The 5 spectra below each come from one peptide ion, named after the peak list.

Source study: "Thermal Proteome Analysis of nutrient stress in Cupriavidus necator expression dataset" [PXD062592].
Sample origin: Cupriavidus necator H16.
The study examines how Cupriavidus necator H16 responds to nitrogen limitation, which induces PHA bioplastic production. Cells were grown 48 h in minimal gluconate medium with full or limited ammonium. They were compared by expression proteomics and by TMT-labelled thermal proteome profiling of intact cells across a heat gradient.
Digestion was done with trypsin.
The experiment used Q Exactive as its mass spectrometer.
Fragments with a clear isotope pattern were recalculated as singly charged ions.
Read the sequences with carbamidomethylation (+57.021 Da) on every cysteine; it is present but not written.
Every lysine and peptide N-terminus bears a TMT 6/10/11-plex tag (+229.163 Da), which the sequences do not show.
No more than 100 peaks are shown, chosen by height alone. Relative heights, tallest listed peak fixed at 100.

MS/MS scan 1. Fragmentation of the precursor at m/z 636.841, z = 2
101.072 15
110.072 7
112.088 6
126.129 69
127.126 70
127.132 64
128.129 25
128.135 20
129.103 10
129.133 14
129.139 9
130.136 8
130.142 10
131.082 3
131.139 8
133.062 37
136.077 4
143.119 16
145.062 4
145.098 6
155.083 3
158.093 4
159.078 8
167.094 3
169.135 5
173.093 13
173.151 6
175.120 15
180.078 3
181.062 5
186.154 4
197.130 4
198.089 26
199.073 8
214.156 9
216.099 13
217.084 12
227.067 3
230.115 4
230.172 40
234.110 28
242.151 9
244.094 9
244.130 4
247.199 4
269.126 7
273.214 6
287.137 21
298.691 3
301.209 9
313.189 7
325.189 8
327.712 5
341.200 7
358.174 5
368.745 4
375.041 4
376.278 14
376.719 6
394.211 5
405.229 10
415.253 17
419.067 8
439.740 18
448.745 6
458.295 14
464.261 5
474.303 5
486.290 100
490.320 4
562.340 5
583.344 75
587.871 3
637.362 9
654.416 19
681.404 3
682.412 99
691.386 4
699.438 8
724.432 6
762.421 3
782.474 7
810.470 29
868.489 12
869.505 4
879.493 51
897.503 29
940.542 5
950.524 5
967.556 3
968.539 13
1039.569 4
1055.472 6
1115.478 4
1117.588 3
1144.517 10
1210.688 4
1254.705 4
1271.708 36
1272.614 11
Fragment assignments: y(1) 133.06 | y(2) 234.11 | b(1) 301.21 | b(2) 415.25 | b(3) 486.29 | b(4) 583.34 | b(5) 682.41 | b(6) 810.47 | b(7) 897.50 | b(8) 968.54 | b(9) 1039.57 | y(2)-H2O 216.10 | y(2)-NH3 217.08 | y(3)-H2O 287.14 | y(4)-H2O 358.17 | b(7)-H2O 879.49 | b(8)-H2O 950.52 | a(1) 273.21 | a(3) 458.30 | a(5) 654.42 | a(6) 782.47 | a(7) 869.51 | a(8) 940.54 | int. SA-CO 131.08 | int. AT-CO 145.10 | int. AT-H2O 155.08 | int. SA 159.08 | int. PV-CO 169.14 | int. AT 173.09 | int. PV 197.13 | int. SAA 230.12 | int. AAT 244.13 | int. PVQ 325.19 | Q immonium 101.07 | cleaved tag 230.17 | tag reporter 126.13 | tag reporter 127.13 | tag reporter 127.13 | tag reporter 128.13 | tag reporter 128.14 | tag reporter 129.13 | tag reporter 129.14 | tag reporter 130.14 | tag reporter 130.14 | tag reporter 131.14
Peptide call: ANAPVQSAATN
Confidence in the match: 0.99
Mods: only the fixed ones | Monoisotopic mass: 1271.6673 Da

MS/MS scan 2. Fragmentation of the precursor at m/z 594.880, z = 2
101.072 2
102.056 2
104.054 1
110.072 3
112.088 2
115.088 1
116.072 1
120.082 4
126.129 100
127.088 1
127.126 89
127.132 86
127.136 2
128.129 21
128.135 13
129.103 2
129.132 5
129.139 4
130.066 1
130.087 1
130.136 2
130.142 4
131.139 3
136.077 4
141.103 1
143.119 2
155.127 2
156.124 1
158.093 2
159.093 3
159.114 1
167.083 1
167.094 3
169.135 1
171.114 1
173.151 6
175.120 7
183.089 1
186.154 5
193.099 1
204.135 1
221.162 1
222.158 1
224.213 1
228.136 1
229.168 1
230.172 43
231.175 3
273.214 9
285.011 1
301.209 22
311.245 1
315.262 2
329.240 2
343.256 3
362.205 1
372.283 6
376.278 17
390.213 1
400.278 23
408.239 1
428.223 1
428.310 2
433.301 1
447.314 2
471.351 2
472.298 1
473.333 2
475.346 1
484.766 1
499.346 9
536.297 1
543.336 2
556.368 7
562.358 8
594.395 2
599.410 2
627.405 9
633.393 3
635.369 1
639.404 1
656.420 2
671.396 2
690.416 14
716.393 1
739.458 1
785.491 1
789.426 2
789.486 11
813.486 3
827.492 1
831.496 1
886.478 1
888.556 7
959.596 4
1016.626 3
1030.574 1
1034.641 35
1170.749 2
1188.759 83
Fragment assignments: y(1) 376.28 | y(2) 562.36 | y(3) 633.39 | y(4) 690.42 | y(5) 789.49 | y(6) 888.56 | b(1) 301.21 | b(2) 400.28 | b(3) 499.35 | b(4) 556.37 | b(5) 627.41 | b(6) 813.49 | a(1) 273.21 | a(2) 372.28 | a(3) 471.35 | a(5) 599.41 | a(6) 785.49 | precursor 1188.76 | int. VGA 228.14 | W immonium 159.09 | cleaved tag 230.17 | tag reporter 126.13 | tag reporter 127.13 | tag reporter 127.13 | tag reporter 127.14 | tag reporter 128.13 | tag reporter 128.14 | tag reporter 129.13 | tag reporter 129.14 | tag reporter 130.14 | tag reporter 130.14 | tag reporter 131.14 | cleaved tag isotope 231.18
Peptide call: AVVGAWK
Confidence in the match: 0.99
Mods: only the fixed ones | Monoisotopic mass: 1187.7432 Da

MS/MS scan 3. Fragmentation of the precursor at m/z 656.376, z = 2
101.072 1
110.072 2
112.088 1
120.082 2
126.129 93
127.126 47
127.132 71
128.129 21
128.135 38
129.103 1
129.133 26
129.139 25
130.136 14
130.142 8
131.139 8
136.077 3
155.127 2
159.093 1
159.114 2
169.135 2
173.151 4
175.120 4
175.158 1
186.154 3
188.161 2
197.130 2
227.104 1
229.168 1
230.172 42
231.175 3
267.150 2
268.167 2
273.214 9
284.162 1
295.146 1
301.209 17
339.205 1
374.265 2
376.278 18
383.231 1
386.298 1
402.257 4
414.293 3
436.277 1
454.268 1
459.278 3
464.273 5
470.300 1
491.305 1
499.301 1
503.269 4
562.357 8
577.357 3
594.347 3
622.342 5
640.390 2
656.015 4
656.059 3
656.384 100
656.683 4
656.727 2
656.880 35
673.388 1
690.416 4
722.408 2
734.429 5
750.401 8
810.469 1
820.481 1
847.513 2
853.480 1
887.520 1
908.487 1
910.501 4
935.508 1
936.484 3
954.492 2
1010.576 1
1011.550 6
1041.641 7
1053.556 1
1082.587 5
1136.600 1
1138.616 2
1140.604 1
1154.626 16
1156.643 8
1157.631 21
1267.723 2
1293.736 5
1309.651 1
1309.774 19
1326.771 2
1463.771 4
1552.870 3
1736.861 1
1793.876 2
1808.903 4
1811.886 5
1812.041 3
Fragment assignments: y(1) 376.28 | y(2) 562.36 | y(3) 690.42 | y(4) 853.48 | y(5) 910.50 | y(6) 1011.55 | b(1) 301.21 | b(2) 402.26 | b(3) 459.28 | b(4) 622.34 | b(5) 750.40 | b(6) 936.48 | y(3)-NH3 673.39 | a(1) 273.21 | a(2) 374.27 | a(4) 594.35 | a(5) 722.41 | a(6) 908.49 | precursor²⁺ 656.38 | Q immonium 101.07 | Y immonium 136.08 | W immonium 159.09 | cleaved tag 230.17 | tag reporter 126.13 | tag reporter 127.13 | tag reporter 127.13 | tag reporter 128.13 | tag reporter 128.14 | tag reporter 129.13 | tag reporter 129.14 | tag reporter 130.14 | tag reporter 130.14 | tag reporter 131.14 | cleaved tag isotope 231.18 | precursor²⁺ isotope 656.88
Peptide call: ATGYQWK
Confidence in the match: 0.99
Mods: only the fixed ones | Monoisotopic mass: 1310.7389 Da

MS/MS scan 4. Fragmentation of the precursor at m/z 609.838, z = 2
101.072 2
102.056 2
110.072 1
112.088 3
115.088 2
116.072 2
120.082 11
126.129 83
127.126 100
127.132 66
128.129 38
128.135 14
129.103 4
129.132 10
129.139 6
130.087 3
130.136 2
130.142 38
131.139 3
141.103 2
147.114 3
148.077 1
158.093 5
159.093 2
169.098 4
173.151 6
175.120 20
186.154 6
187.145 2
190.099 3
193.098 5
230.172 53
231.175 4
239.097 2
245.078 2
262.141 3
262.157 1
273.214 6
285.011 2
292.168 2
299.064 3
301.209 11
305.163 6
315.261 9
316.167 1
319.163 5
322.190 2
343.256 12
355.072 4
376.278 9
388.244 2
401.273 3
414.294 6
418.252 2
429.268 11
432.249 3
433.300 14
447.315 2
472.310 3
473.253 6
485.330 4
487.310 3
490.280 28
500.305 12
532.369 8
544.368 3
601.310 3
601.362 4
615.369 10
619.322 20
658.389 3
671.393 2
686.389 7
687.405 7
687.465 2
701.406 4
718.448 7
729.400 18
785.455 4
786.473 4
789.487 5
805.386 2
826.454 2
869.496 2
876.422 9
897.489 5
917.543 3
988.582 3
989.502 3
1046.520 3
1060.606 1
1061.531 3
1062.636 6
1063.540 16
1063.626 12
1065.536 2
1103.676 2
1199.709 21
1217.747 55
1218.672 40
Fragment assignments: y(1) 175.12 | y(2) 322.19 | y(4) 490.28 | y(5) 619.32 | y(7) 805.39 | y(8) 876.42 | b(1) 343.26 | b(2) 414.29 | b(3) 485.33 | b(5) 729.40 | b(6) 826.45 | b(7) 897.49 | y(1)-NH3 158.09 | y(2)-NH3 305.16 | y(4)-NH3 473.25 | y(5)-H2O 601.31 | a(1) 315.26 | a(5) 701.41 | a(7) 869.50 | precursor 1218.67 | int. PAF 316.17 | E immonium 102.06 | R-NH3 immonium 112.09 | F immonium 120.08 | cleaved tag 230.17 | tag reporter 126.13 | tag reporter 127.13 | tag reporter 127.13 | tag reporter 128.13 | tag reporter 128.14 | tag reporter 129.13 | tag reporter 129.14 | tag reporter 130.14 | tag reporter 130.14 | tag reporter 131.14 | cleaved tag isotope 231.18
Peptide call: IAADEPAFR
Confidence in the match: 0.99
Mods: only the fixed ones | Monoisotopic mass: 1217.6607 Da

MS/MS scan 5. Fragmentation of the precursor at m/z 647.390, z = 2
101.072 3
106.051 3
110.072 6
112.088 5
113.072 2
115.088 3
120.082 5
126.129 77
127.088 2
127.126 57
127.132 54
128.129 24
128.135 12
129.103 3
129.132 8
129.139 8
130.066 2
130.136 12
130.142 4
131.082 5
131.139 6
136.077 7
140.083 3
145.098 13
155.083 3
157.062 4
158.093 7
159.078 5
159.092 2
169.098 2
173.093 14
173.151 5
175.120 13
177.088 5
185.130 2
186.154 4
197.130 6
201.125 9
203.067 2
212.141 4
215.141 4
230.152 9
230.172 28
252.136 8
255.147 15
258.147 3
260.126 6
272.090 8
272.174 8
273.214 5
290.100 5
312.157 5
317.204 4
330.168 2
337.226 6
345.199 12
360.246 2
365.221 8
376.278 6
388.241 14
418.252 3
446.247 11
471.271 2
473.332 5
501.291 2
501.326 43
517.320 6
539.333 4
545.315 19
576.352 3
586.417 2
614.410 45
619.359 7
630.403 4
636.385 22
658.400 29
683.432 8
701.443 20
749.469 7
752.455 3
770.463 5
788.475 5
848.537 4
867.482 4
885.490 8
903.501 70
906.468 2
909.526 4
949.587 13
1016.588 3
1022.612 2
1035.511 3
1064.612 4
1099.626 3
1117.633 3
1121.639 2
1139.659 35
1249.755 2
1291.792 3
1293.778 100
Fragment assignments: y(1) 175.12 | y(2) 272.17 | y(5) 539.33 | y(6) 636.39 | y(7) 749.47 | y(8) 848.54 | y(9) 949.59 | b(1) 345.20 | b(2) 446.25 | b(3) 545.32 | b(4) 658.40 | b(7) 909.53 | b(8) 1022.61 | y(1)-NH3 158.09 | y(2)-NH3 255.15 | y(6)-NH3 619.36 | a(1) 317.20 | a(2) 418.25 | a(3) 517.32 | a(4) 630.40 | precursor 1293.78 | int. PPG 252.14 | int. LPPG 365.22 | R-NH3 immonium 112.09 | cleaved tag 230.17 | tag reporter 126.13 | tag reporter 127.13 | tag reporter 127.13 | tag reporter 128.13 | tag reporter 128.14 | tag reporter 129.13 | tag reporter 129.14 | tag reporter 130.14 | tag reporter 130.14 | tag reporter 131.14
Peptide call: DTVLPPGLPR
Confidence in the match: 0.99
Mods: only the fixed ones | Monoisotopic mass: 1292.7655 Da